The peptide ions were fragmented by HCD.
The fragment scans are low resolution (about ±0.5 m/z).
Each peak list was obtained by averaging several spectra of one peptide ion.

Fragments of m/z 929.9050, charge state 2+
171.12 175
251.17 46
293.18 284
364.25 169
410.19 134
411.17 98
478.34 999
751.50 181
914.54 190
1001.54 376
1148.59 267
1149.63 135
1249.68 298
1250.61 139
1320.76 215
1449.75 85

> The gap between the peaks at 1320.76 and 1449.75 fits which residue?
The interval measures 128.99 and matches glutamate (E), residue mass 129.04.

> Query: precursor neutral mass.
Multiplying (m/z − 1.00728) by 2 gives a neutral mass of 1857.795 Da.

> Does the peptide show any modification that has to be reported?
Yes (carbamidomethylation on C10).

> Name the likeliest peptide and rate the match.
DMYEATFSYC(+57.02)LPSFK (0.99)

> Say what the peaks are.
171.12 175 ?
251.17 46 ?
293.18 284 ?
364.25 169 y3-NH3
410.19 134 b3
411.17 98 ?
478.34 999 y4
751.50 181 y6
914.54 190 y7
1001.54 376 y8
1148.59 267 y9
1149.63 135 y9 isotope
1249.68 298 y10
1250.61 139 y10 isotope
1320.76 215 y11
1449.75 85 y12

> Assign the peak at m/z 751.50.
At m/z 751.50: y6, corresponding to the last 6 residues (CLPSFK), charge 1+.

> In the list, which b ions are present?
b3.